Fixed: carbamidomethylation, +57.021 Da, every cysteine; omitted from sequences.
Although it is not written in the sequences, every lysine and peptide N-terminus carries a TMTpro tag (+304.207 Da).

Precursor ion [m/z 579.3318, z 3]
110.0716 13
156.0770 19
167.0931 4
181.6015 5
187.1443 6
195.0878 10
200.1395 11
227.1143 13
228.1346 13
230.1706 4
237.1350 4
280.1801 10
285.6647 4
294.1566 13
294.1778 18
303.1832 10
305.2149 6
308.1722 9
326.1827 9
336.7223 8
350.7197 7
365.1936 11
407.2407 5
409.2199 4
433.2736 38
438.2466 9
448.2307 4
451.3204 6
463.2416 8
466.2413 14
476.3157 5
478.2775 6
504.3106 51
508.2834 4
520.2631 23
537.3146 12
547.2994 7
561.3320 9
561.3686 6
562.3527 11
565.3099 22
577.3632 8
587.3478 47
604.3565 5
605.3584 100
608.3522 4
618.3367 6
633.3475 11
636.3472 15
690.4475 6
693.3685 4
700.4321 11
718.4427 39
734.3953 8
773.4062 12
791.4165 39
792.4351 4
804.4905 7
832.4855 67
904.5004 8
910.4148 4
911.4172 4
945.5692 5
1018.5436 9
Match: QATINIGTIGHVAH
Estimated confidence: 0.99
Modified residues: only the fixed ones
Formula: C70[13C]7H127N21[15N]2O22
Precursor mass error: +2.0 ppm
Share of listed intensity explained: 74%
Bond coverage: 13 of 13
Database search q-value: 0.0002
Measured neutral mass: 1734.974 Da
Stretches of unproven order: none
Ions assigned: [(605.3584, "b3"), (832.4855, "b5"), (504.3106, "b2"), (587.3478, "b3-H2O"), (718.4427, "b4"), (791.4165, "y8"), (433.2736, "b1"), (520.2631, "y5"), (156.0770, "y1"), (227.1143, "y2"), (110.0716, "imm. H"), (294.1566, "internal GHV"), (228.1346, "internal IN"), (773.4062, "y8-H2O"), (200.1395, "internal IN-CO"), (365.1936, "internal GHVA"), (633.3475, "y6"), (700.4321, "b4-H2O"), (195.0878, "internal GH"), (308.1722, "y3-H2O"), (1018.5436, "y10"), (326.1827, "y3"), (463.2416, "y4"), (577.3632, "a3"), (904.5004, "y9"), (734.3953, "y7"), (804.4905, "a5"), (305.2149, "tag ion"), (690.4475, "a4"), (945.5692, "b6"), (407.2407, "internal IGHV"), (476.3157, "a2"), (409.2199, "internal TIGH"), (167.0931, "internal GH-CO"), (237.1350, "internal HV")]

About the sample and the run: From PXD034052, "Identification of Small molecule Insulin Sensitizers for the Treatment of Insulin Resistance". This one is from Mus musculus. The sample: multiplex: pooled TMTpro-16plex channels of mixed experimental conditions. Proteolysis: trypsin. Fragment spectra were generated by HCD and measured on Orbitrap Eclipse.